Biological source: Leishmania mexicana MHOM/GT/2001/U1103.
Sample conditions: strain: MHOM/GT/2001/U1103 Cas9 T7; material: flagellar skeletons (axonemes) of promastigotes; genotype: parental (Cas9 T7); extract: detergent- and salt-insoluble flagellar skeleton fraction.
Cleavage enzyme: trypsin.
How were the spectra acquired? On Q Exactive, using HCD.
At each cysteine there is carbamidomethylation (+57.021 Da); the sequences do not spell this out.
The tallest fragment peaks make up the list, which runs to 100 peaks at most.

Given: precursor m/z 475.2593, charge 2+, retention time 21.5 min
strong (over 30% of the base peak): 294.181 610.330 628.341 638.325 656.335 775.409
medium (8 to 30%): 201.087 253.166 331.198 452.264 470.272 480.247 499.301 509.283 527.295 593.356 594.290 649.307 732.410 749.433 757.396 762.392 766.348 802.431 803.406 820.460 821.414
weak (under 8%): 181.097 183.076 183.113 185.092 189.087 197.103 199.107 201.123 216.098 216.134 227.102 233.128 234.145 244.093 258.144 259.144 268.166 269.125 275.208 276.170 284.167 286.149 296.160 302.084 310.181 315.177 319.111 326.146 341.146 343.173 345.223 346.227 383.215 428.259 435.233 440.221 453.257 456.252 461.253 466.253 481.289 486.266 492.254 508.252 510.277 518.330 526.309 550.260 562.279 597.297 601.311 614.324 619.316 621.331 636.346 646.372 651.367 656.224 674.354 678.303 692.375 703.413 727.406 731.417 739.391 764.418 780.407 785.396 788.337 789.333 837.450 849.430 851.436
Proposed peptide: EALRGEFK (99%)
Mods: none | Calculated mass: 948.5029 Da | Precursor error: +1.2 ppm | From protein: Cilia- and flagella-associated protein 43 (LMXM_30_3150, E9B2B6) | Location: 1011-1018 | Protein's organism: Leishmania mexicana | Measured neutral mass: 948.504 Da
Assignments: y2 = 294.181; y4 = 480.247; y5 = 636.346; y6 = 749.433; b2 = 201.087; b4 = 470.272; b5 = 527.295; b6 = 656.335; b7 = 803.406; y2-H2O = 276.170; y5-NH3 = 619.316; y6-H2O = 731.417; y6-NH3 = 732.410; b2-H2O = 183.076; b3-H2O = 296.160; b4-H2O = 452.264; b5-H2O = 509.283; b6-H2O = 638.325; b7-H2O = 785.396; a5 = 499.301; a6 = 628.341; a7 = 775.409; precursor-H2O^2 = 466.253; int RGE = 343.173